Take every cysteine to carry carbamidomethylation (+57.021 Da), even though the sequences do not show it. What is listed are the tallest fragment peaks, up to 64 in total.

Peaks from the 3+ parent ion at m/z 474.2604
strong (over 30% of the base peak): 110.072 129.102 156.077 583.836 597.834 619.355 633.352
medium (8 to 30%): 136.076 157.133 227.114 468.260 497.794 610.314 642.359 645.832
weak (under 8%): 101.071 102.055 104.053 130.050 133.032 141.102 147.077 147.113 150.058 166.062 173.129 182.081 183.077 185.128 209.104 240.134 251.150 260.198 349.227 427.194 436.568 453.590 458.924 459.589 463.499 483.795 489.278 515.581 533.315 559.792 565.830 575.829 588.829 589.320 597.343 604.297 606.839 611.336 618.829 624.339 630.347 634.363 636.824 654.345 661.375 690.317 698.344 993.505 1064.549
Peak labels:
102.055  Imm-E
110.072  Imm-H
156.077  y(1)
157.133  a(2)
185.128  b(2)
209.104  y(2)-H2O
227.114  y(2)
349.227  b(6)^2
427.194  y(4)
436.568  y(12)^3
468.260  p-H2O^3
489.278  b(9)-NH3^2
497.794  b(9)^2
533.315  b(10)^2
559.792  y(10)-NH3^2
588.829  b(11)-H2O^2
589.320  b(11)-NH3^2
597.834  b(11)^2
610.314  y(11)-NH3^2
618.829  y(11)^2
633.352  b(12)^2
645.832  y(12)-NH3^2
654.345  y(12)^2
Hits:
1. IATVRRPAEAEAH: 0.99
Mods: none | Elemental formula: C60H101N21O19 | Calculated monoisotopic mass: 1419.7583 Da | Explained intensity: 64% | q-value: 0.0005 | Protein: Flotillin-2 (FLOT2, Q14254) | Taxon: Homo sapiens | Residues whose order the peaks leave open: T3-R6, P7-E9

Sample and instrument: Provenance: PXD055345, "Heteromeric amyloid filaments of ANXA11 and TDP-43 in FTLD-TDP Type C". This one is from Homo sapiens. The sample: material: prefrontal cortex, sarkosyl-insoluble filament extract; clinical group: FTLD-TDP type C; extract: sarkosyl-insoluble, chymotrypsin digest; fraction: 1. The protein sample was treated with chymotrypsin for digestion. Setup: Q Exactive Plus, HCD.